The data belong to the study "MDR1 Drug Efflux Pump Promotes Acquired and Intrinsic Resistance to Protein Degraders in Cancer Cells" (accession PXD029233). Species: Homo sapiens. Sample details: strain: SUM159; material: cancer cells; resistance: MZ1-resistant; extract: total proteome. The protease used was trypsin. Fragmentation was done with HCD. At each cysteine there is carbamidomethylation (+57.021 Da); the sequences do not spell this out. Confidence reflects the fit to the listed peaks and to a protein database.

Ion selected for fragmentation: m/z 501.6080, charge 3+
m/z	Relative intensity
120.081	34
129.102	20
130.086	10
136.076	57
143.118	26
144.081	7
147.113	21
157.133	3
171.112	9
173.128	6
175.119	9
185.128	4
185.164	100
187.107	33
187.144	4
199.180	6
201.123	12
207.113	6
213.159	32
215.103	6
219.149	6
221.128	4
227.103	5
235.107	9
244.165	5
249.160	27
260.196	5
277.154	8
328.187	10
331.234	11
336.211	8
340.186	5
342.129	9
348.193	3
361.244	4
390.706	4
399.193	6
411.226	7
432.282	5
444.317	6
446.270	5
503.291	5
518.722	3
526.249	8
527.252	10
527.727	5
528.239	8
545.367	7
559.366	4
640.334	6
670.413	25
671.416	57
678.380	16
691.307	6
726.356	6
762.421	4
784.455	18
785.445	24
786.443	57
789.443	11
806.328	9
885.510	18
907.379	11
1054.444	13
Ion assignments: 147.113 [y1 +K], 678.380 [y6], 726.356 [b6], 129.102 [y1-H2O], 130.086 [y1-NH3], 199.180 [a2], 120.081 [imm(F)]
Shortlist:
- LLHTM[Oxidation]NVPSLFSK: 70%
- ESQRSGNVAELALK isolated at M+1: 10%
- something unlisted: 20%
Another sequence also explains some of the peaks.
Observed mass: 1501.802 Da
Another precursor seems to contribute: LYAVFTDYEHDK/3 at m/z 500.91, with 277.154 [b2], 348.193 [b3], 528.239 [y4], 691.307 [y5], 806.328 [y6], 907.379 [y7], 1054.444 [y8]